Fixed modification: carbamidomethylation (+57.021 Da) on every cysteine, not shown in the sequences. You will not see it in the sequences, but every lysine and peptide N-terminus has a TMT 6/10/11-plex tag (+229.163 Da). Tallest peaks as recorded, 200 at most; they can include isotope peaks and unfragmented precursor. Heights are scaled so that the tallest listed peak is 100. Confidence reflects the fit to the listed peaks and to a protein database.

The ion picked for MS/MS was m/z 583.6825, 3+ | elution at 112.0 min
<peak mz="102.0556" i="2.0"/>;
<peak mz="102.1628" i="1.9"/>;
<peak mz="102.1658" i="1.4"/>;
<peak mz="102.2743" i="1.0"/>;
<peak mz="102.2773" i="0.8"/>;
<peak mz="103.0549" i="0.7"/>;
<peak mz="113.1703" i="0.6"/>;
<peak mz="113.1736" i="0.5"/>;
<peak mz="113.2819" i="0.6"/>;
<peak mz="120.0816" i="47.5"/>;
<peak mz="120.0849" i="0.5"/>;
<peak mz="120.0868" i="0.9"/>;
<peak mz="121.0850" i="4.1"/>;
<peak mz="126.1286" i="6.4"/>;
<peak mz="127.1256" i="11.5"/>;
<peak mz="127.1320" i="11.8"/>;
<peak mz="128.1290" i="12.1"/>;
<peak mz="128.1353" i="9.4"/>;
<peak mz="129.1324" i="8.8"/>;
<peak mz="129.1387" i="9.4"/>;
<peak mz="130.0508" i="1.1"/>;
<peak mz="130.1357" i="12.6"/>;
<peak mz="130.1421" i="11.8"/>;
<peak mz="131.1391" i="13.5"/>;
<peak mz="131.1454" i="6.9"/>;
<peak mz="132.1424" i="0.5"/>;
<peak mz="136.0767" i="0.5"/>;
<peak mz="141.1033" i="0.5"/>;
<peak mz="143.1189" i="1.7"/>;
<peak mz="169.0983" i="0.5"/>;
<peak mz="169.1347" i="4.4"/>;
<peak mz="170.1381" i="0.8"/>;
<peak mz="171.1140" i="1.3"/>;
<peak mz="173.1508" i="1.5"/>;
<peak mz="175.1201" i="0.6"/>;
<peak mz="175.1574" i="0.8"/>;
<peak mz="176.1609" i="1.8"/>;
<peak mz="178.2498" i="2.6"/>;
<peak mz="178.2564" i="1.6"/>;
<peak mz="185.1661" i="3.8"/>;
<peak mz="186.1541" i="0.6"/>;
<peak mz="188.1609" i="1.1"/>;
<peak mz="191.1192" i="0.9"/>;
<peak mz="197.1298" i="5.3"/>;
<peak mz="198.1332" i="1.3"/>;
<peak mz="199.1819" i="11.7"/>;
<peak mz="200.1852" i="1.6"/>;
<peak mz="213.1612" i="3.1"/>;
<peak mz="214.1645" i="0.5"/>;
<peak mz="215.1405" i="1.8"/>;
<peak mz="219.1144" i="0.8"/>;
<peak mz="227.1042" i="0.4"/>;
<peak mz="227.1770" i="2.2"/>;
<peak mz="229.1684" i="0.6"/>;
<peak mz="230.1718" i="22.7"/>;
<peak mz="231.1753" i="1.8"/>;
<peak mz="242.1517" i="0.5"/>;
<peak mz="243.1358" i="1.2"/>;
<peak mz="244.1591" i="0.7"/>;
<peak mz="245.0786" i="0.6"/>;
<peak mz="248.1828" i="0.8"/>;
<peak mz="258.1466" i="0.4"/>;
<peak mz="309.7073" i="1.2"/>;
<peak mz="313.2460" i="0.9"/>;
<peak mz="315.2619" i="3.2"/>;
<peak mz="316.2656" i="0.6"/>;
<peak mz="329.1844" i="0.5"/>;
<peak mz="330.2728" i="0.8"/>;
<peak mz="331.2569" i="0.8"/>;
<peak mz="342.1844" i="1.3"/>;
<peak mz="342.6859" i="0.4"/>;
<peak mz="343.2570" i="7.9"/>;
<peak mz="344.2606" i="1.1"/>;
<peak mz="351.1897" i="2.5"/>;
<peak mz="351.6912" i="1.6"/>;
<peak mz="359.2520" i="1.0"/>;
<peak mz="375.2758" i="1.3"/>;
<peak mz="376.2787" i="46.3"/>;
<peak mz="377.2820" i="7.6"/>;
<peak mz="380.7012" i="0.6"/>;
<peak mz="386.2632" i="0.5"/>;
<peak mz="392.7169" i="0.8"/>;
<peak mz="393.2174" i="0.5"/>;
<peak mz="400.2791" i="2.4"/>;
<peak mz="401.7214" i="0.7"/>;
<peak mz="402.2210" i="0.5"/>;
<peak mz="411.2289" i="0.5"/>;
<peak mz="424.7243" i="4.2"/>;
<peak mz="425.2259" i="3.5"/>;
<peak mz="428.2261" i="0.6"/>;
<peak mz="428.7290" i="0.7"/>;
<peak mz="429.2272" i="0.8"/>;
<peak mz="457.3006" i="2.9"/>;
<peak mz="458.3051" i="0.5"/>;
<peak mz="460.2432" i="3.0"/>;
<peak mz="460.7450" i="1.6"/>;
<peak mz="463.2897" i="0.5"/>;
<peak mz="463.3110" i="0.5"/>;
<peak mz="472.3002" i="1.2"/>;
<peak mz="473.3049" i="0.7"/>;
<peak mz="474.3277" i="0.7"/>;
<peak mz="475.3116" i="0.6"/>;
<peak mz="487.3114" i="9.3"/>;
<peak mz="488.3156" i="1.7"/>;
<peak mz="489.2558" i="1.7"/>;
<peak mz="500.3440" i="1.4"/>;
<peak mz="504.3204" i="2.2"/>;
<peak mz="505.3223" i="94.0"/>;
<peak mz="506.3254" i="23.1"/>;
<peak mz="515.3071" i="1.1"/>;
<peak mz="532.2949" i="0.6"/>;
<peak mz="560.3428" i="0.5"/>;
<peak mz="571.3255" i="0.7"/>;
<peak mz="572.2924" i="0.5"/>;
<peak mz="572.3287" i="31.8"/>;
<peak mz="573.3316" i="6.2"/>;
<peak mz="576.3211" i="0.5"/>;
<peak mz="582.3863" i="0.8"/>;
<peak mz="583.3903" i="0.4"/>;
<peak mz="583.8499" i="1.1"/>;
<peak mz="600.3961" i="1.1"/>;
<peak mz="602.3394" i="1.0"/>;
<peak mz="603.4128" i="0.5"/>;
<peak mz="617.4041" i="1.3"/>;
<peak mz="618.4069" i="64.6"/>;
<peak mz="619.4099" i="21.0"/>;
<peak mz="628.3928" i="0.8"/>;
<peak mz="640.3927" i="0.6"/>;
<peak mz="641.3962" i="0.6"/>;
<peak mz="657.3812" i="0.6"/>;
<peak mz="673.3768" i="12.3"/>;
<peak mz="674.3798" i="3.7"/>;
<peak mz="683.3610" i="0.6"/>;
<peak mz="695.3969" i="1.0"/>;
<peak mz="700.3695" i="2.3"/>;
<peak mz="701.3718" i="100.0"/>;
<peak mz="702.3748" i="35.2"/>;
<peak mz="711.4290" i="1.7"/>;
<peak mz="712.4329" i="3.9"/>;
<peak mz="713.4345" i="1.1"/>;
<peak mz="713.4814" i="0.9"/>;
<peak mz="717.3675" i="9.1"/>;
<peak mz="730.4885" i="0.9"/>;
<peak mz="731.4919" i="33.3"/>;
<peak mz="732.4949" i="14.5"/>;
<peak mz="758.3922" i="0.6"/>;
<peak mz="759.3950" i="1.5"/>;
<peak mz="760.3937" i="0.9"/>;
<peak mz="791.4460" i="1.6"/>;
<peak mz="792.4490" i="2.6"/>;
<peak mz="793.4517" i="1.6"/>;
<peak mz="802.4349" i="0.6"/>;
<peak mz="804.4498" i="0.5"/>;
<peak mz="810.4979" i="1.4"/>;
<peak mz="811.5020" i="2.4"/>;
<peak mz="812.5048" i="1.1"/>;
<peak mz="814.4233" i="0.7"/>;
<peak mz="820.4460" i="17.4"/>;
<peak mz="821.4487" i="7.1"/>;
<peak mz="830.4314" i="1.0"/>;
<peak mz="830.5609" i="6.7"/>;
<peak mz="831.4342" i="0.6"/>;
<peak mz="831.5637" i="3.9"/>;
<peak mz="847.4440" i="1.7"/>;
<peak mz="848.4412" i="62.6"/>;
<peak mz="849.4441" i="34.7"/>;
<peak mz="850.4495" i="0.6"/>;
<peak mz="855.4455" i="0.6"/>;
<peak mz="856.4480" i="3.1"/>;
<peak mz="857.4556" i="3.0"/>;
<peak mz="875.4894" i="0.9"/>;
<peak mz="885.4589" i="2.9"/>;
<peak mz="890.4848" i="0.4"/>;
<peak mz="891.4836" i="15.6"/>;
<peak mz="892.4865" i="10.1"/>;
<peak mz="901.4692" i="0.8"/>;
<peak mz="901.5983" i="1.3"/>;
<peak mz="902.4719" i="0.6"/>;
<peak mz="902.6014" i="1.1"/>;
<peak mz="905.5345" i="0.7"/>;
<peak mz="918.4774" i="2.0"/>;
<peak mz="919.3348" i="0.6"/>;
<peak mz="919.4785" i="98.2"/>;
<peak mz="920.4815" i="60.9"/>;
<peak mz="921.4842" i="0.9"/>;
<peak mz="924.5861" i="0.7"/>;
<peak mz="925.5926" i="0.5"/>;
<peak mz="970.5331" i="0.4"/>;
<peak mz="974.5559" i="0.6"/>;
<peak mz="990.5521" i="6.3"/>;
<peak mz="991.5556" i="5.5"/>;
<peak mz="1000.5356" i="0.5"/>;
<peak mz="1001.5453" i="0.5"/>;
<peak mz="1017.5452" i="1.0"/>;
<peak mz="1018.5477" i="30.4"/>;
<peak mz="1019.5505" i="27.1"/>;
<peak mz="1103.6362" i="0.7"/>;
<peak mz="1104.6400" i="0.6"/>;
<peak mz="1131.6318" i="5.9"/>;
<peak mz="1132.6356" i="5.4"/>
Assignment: IGGDEFAVLIEK
Assignment confidence: 99%
Formula: C75[13C]8H135N15[15N]2O23 | Theoretical neutral mass: 1748.0126 Da | Precursor error: +7.5 ppm | Matched intensity: 89% | Bonds covered: 11 of 11 | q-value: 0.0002 | Protein's organism: Desulfitobacterium hafniense | Observed mass: 1748.026 Da | Residues whose order the peaks leave open: none
Peak annotations: y1 = 376.28 | y2 = 505.32 | y3 = 618.41 | y3^2+ = 309.71 | y4 = 731.49 | y5 = 830.56 | y6 = 901.60 | b1 = 343.26 | b2 = 400.28 | b3 = 457.30 | b4 = 572.33 | b5 = 701.37 | b6 = 848.44 | b7 = 919.48 | b8 = 1018.55 | b9 = 1131.63 | y1-NH3 = 359.25 | y2-H2O = 487.31 | y2-H2O^2+ = 244.16 | y3-H2O = 600.40 | y4-H2O = 713.48 | b5-H2O = 683.36 | b6-H2O = 830.43 | b7-H2O = 901.47 | b8-H2O = 1000.54 | a1 = 315.26 | a5 = 673.38 | a6 = 820.45 | a7 = 891.48 | a8 = 990.55 | a9 = 1103.64 | internal AV-CO = 143.12 | internal AV = 171.11 | internal VL-CO = 185.17 | internal FA-CO = 191.12 | internal LI-CO = 199.18 | internal VL = 213.16 | internal IE-CO = 215.14 | internal FA = 219.11 | internal LI = 227.18 | internal IE = 243.14 | internal DE = 245.08 | immonium E = 102.06 | immonium F = 120.08 | intact tag = 230.17 | tag reporter = 126.13 | tag reporter = 127.13 | tag reporter = 127.13 | tag reporter = 128.13 | tag reporter = 128.14 | tag reporter = 129.13 | tag reporter = 129.14 | tag reporter = 130.14 | tag reporter = 130.14 | tag reporter = 131.14 | tag reporter = 131.15 | immonium F M+1 = 121.09 | tag reporter M+1 = 132.14 | internal LI-CO M+1 = 200.19 | internal VL M+1 = 214.16 | intact tag M+1 = 231.18 | a1 M+1 = 316.27 | b1 M+1 = 344.26 | y1 M+1 = 377.28 | b3 M+1 = 458.31 | y2-H2O M+1 = 488.32 | y2 M+1 = 506.33 | b4 M+1 = 573.33 | y3 M+1 = 619.41 | a5 M+1 = 674.38 | b5 M+1 = 702.37 | y4 M+1 = 732.49 | a6 M+1 = 821.45 | b6-H2O M+1 = 831.43 | y5 M+1 = 831.56 | b6 M+1 = 849.44 | b6 M+2 = 850.45 | a7 M+1 = 892.49 | b7-H2O M+1 = 902.47 | y6 M+1 = 902.60 | b7 M+1 = 920.48 | b7 M+2 = 921.48 | a8 M+1 = 991.56 | b8-H2O M+1 = 1001.55 | b8 M+1 = 1019.55 | a9 M+1 = 1104.64 | b9 M+1 = 1132.64

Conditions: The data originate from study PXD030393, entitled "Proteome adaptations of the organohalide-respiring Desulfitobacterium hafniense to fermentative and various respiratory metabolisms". Source species: Desulfitobacterium hafniense DCB-2. Recorded for this sample: strain: DCB-2; material: cells; extract: OFF-Gel peptide fraction; fraction: 01. The proteins were cleaved with trypsin. Instrument used: Orbitrap Fusion Lumos. Fragmentation used: HCD.